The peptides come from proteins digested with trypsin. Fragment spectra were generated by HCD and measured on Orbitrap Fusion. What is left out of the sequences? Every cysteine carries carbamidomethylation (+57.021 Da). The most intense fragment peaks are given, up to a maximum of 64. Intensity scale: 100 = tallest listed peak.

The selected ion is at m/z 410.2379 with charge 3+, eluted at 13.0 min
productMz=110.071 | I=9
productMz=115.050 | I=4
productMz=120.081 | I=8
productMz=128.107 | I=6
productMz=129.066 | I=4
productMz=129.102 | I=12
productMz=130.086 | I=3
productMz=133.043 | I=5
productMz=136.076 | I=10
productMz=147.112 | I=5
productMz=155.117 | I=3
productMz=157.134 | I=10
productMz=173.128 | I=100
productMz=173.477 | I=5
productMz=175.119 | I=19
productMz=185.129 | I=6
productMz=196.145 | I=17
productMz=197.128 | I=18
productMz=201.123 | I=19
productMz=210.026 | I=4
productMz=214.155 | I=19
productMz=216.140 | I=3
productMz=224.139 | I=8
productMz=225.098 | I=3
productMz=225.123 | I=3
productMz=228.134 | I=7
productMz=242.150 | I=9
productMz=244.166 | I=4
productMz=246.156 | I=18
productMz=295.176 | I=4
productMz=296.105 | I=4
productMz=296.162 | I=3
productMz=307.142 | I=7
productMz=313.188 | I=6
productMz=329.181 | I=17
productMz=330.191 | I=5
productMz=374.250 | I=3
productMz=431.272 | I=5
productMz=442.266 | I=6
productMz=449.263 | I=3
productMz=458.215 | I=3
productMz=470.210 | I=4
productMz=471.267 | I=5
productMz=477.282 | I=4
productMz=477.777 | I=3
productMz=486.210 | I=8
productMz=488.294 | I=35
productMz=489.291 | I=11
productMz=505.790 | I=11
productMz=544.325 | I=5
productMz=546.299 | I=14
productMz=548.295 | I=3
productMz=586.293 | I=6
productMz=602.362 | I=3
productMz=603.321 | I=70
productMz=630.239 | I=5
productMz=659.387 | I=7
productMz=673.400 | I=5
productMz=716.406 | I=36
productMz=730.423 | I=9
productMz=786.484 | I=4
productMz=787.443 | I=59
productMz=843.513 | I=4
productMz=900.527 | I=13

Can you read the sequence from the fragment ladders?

Since the precursor at m/z 410.2379 has charge 3+, its neutral mass is 1227.692 Da.

y-ion series, C-terminus onward, starting at 19.018 (water plus a proton):
y1 175.119: +156.101 = R
y2 246.156: +71.037 = A
y ion 488.294: +242.138 = a mass that would fit E + L/I, or K + N
y ion 603.321: +115.027 = D
y ion 716.406: +113.085 = L/I
y ion 787.443: +71.037 = A
y ion 900.527: +113.084 = L/I
What is left from the last y ion to MH+: 328.17 = a gap, left open

b-ion series, N-terminus onward, starting at 1.007 (a proton):
b2 201.123: +200.116 = a mass that would fit L/I + S, or T + V
b3 329.181: +128.058 = Q
b4 442.266: +113.085 = L/I

Sequence with mass gaps: <200.116>QLALD<242.138>AR. Any L could be I.

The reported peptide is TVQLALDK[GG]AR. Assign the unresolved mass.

200.116: TV, 200.116 by calculation
242.138: K[GG], 242.138 by calculation
The whole peptide comes to 1227.694 Da, against 1227.692 measured.

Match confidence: secure, 99%
Assignments:
- y1, 175.119
- y2, 246.156
- y3, 488.294
- y4, 603.321
- y5, 716.406
- y6, 787.443
- y7, 900.527
- b2, 201.123
- b3, 329.181
- b4, 442.266
- y3-NH3, 471.267
- y4-NH3, 586.293
- y8-H2O++, 505.790
- a2, 173.128
- LA-CO internal, 157.134
- LA internal, 185.129
- QL-CO internal, 214.155
- VQ internal, 228.134
- QL internal, 242.150
- QLA internal, 313.188